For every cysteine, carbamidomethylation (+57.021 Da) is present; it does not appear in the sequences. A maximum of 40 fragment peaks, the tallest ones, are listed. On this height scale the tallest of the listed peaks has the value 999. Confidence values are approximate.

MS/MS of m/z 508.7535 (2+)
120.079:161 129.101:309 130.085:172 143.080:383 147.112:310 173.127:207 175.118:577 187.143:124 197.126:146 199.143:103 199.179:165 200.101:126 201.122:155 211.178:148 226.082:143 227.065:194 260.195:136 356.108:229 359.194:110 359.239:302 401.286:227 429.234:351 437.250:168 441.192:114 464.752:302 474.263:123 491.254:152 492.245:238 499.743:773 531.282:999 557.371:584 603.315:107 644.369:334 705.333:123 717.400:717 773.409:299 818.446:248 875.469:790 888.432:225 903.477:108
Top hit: QDEIGDLAR
Conf.: confident
Elemental formula: C41H69N13O17; Theoretical neutral mass: 1015.4934 Da; Error: -1.0 ppm; Matched intensity: 38%; Cleavages seen: 7 of 8; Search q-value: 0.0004; Measured neutral mass: 1015.492 Da; Order not shown by the fragments: L7-A8
Ions assigned: 531.28 is y5, 499.74 is p-H2O++, 175.12 is y1, 644.37 is y6, 359.24 is y3, 773.41 is y7, 356.11 is b3-NH3, 888.43 is y8, 227.07 is b2-NH3, 226.08 is b2-H2O, 474.26 is y4

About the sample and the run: enzyme=trypsin. Data were collected with HCD fragmentation on Orbitrap Exploris 480.